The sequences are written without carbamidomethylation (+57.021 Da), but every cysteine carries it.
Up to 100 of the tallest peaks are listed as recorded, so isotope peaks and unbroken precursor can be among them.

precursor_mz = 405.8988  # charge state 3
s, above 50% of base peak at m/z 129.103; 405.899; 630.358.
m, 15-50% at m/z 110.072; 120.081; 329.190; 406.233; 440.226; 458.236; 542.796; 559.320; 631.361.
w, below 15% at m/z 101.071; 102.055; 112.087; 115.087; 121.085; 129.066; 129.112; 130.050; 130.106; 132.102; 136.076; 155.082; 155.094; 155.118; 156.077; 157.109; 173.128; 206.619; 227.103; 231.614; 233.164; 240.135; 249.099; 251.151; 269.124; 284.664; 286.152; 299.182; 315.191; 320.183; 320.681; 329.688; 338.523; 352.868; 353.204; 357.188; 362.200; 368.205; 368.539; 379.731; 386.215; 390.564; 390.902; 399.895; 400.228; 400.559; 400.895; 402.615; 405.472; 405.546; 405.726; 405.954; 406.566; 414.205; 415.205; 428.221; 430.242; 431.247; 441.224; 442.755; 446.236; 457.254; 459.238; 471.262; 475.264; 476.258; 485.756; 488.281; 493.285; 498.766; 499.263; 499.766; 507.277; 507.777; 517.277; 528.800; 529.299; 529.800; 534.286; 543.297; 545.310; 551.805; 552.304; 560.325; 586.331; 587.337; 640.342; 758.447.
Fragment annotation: 102.055 = E immonium | 112.087 = R-NH3 immonium | 129.112 = a1 | 132.102 = y1 | 269.124 = b2-NH3 | 284.664 = b5-H2O²⁺ | 286.152 = b2 | 299.182 = int AAR | 320.183 = b6-H2O²⁺ | 329.190 = b6²⁺ | 357.188 = b3 | 379.731 = y7²⁺ | 399.895 = prec-H2O³⁺ | 400.228 = prec-H2O³⁺+i | 400.559 = prec-H2O³⁺+2i | 400.895 = prec-H2O³⁺+3i | 405.899 = prec³⁺ | 406.233 = prec³⁺+i | 406.566 = prec³⁺+2i | 430.242 = a4 | 431.247 = a4+i | 440.226 = b4-H2O | 442.755 = b8²⁺ | 457.254 = y9-NH3²⁺ | 458.236 = b4 | 459.238 = b4+i | 471.262 = y4-NH3 | 488.281 = y4 | 498.766 = b9-NH3²⁺ | 507.277 = b9²⁺ | 507.777 = b9²⁺+i | 534.286 = b10-NH3²⁺ | 542.796 = b10²⁺ | 543.297 = b10²⁺+i | 559.320 = y5 | 560.325 = y5+i | 586.331 = b5 | 587.337 = b5+i | 630.358 = y6 | 631.361 = y6+i | 640.342 = b6-NH3 | 758.447 = y7
Best candidate: REATKAAREAL
Confidence in the match: almost certain, 99%
Competing matches: none close
PTMs: none
Formula: C50H90N18O17
Precursor error: +1.2 ppm
Bond coverage: 9 of 10
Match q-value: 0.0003
Source protein: T-complex protein 1 subunit beta (CCT2, P78371)
Measured neutral mass: 1214.675 Da
Order not fixed by the main ion series: R1-E2

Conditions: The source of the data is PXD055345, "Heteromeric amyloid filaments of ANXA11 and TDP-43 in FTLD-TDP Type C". Species: Homo sapiens. Protease: chymotrypsin. Instrument: Q Exactive Plus; fragmentation: HCD.